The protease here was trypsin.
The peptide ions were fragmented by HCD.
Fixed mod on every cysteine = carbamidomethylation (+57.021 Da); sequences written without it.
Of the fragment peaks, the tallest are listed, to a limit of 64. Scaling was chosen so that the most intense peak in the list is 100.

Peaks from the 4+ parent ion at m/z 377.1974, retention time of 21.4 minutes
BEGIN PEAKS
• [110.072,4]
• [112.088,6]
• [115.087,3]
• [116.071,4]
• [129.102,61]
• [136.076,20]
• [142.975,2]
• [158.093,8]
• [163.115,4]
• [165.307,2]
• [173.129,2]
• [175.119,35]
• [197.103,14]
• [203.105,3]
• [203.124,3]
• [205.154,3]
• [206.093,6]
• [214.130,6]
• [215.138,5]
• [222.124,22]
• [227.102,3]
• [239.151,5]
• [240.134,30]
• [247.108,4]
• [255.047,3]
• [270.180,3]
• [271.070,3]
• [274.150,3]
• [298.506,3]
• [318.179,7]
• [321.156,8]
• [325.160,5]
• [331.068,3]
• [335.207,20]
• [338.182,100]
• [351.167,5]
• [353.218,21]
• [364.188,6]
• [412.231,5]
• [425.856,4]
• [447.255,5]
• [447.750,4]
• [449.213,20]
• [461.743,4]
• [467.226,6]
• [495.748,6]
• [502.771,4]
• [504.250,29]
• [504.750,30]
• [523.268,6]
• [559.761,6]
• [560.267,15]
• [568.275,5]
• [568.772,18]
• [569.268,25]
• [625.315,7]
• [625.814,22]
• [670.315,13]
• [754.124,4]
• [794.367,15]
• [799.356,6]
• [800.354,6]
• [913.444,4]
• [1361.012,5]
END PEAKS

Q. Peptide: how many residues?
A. 12 residues.

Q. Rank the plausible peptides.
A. QKLEGRPETEYR
How sure: 99%
Runners-up: none found

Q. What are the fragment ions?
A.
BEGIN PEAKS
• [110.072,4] unassigned
• [112.088,6] R-NH3 immonium
• [115.087,3] unassigned
• [116.071,4] unassigned
• [129.102,61] unassigned
• [136.076,20] Y immonium
• [142.975,2] unassigned
• [158.093,8] y1-NH3
• [163.115,4] unassigned
• [165.307,2] unassigned
• [173.129,2] unassigned
• [175.119,35] y1
• [197.103,14] unassigned
• [203.105,3] unassigned
• [203.124,3] unassigned
• [205.154,3] unassigned
• [206.093,6] unassigned
• [214.130,6] internal GR
• [215.138,5] unassigned
• [222.124,22] unassigned
• [227.102,3] internal PE
• [239.151,5] b2-H2O
• [240.134,30] b2-NH3
• [247.108,4] unassigned
• [255.047,3] unassigned
• [270.180,3] unassigned
• [271.070,3] unassigned
• [274.150,3] unassigned
• [298.506,3] unassigned
• [318.179,7] unassigned
• [321.156,8] y2-NH3
• [325.160,5] unassigned
• [331.068,3] unassigned
• [335.207,20] unassigned
• [338.182,100] y2
• [351.167,5] unassigned
• [353.218,21] b3-NH3
• [364.188,6] unassigned
• [412.231,5] unassigned
• [425.856,4] unassigned
• [447.255,5] unassigned
• [447.750,4] unassigned
• [449.213,20] y3-H2O
• [461.743,4] unassigned
• [467.226,6] y3
• [495.748,6] unassigned
• [502.771,4] unassigned
• [504.250,29] y8 2+
• [504.750,30] y8 2+ iso1
• [523.268,6] unassigned
• [559.761,6] y9-H2O 2+
• [560.267,15] unassigned
• [568.275,5] y4
• [568.772,18] y9 2+
• [569.268,25] unassigned
• [625.315,7] y10 2+
• [625.814,22] unassigned
• [670.315,13] unassigned
• [754.124,4] unassigned
• [794.367,15] y6
• [799.356,6] unassigned
• [800.354,6] unassigned
• [913.444,4] unassigned
• [1361.012,5] unassigned
END PEAKS

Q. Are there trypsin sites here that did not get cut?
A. 1 in total, after K2.